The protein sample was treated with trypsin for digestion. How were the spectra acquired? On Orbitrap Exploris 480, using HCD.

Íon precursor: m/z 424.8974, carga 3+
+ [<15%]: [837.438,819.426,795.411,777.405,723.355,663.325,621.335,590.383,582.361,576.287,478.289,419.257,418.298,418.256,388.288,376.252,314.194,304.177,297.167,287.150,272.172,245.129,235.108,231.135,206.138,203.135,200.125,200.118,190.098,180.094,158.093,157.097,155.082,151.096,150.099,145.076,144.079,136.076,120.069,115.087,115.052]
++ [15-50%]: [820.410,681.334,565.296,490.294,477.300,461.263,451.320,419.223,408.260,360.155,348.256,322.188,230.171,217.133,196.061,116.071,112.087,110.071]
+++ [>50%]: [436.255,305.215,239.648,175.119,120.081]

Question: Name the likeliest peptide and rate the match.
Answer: [TMTpro]-MPFDFRR, probable, 95%

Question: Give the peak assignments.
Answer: 112.09 [Imm-R-NH3], 120.08 [Imm-F], 158.09 [y1-NH3], 175.12 [y1], 217.13 [int(PF-CO)], 231.14 [y3-NH3²⁺], 239.65 [y3²⁺], 245.13 [int(PF)], 304.18 [int(FR)], 305.22 [tag ion], 314.19 [y2-NH3], 360.16 [int(PFD)], 408.26 [a1], 419.22 [y6²⁺], 436.26 [b1], 461.26 [y3-NH3], 478.29 [y3], 576.29 [y4-NH3], 663.33 [int(PFDFR)], 723.36 [y5-NH3], 795.41 [b4], 819.43 [y6-H2O], 820.41 [y6-NH3], 837.44 [y6]

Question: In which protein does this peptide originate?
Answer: Endoplasmic reticulum-Golgi intermediate compartment protein 1 (ERGIC1, Q969X5), residues 1 to 7.

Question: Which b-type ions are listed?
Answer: b1 and b4.